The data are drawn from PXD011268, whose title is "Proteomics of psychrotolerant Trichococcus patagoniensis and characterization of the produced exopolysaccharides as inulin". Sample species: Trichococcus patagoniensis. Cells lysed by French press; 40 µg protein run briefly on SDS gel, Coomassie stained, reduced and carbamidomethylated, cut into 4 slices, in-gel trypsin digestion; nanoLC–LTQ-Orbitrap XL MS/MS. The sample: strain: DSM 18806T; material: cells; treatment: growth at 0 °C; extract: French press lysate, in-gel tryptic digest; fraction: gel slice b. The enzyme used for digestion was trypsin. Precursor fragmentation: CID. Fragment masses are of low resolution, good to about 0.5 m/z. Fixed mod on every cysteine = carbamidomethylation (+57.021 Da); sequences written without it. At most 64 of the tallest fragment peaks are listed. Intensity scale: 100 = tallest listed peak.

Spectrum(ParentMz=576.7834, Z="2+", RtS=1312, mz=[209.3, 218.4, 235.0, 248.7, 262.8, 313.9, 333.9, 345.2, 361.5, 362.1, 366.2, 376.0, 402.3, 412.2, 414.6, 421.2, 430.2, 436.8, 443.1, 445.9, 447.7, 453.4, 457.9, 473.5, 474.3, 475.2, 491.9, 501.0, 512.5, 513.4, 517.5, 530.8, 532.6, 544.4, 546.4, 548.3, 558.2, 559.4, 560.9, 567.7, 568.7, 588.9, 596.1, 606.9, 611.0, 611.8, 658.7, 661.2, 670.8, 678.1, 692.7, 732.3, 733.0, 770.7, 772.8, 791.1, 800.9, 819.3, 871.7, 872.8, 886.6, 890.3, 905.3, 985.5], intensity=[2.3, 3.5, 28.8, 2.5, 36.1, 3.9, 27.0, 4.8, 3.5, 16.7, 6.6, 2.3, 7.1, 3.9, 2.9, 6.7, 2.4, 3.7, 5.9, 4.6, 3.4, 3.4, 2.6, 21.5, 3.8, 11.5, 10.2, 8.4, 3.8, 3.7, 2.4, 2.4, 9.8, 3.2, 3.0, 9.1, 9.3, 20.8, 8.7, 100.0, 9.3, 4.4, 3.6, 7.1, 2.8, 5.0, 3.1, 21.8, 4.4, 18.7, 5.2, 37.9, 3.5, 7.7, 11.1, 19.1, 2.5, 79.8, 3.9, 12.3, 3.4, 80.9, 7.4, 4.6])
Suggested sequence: DFASADALNTK (very strong)
Modifications: none
Molecular formula: C49H77N13O19
Calculated mass: 1151.5459 Da
Error: +5.5 ppm
Intensity explained: 64%
Bond coverage: 7 of 10
Protein match: Glucose-6-phosphate 1-dehydrogenase (zwf, A0A2T5ILC9)
Location: 154-164
Taxon: Trichococcus patagoniensis
Observed mass: 1151.552 Da
Ion assignments:
362.1 → y(3)
475.2 → y(4)
661.2 → y(6)
732.3 → y(7)
819.3 → y(8)
890.3 → y(9)
262.8 → b(2)
333.9 → b(3)
491.9 → b(5)
678.1 → b(7)
791.1 → b(8)
905.3 → b(9)
235.0 → a(2)
567.7 → p-H2O(2+)